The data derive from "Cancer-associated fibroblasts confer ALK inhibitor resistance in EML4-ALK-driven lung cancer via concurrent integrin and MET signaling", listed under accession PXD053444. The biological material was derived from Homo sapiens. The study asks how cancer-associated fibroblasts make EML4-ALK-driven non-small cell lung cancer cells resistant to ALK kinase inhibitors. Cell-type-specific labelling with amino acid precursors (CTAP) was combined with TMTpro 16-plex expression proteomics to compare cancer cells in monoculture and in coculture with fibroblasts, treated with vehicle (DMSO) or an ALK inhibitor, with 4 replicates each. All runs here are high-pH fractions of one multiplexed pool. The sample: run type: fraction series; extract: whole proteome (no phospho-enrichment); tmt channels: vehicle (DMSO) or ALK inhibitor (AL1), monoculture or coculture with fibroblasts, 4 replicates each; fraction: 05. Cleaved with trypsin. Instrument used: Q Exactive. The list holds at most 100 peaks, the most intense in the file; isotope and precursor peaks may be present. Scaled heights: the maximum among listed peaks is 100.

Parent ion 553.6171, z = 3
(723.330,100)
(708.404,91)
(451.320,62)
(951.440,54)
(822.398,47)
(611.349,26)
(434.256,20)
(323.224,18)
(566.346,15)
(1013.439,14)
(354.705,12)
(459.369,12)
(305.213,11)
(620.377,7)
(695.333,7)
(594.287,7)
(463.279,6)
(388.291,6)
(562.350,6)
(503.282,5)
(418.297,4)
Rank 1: [TMTpro]-DC[Carbamidomethyl]EIEPC[Carbamidomethyl]K[TMTpro] (prob. 98%)
Mods: a TMTpro tag on the N-terminus, carbamidomethylation on C2, carbamidomethylation on C7 and a TMTpro tag on K8; Formula: C57[13C]14H117N13[15N]4O23S2; Calculated mass: 1657.8301 Da; Error: -0.4 ppm; Cleavages seen: 4 of 7; Protein match: ATPase family AAA domain-containing protein 5 (ATAD5, Q96QE3); Protein positions: 18-25
Fragment ions: y1 at 451.320, y2 at 611.349, y3 at 708.404, y3++ at 354.705, b4 at 822.398, b5 at 951.440, cleaved tag at 305.213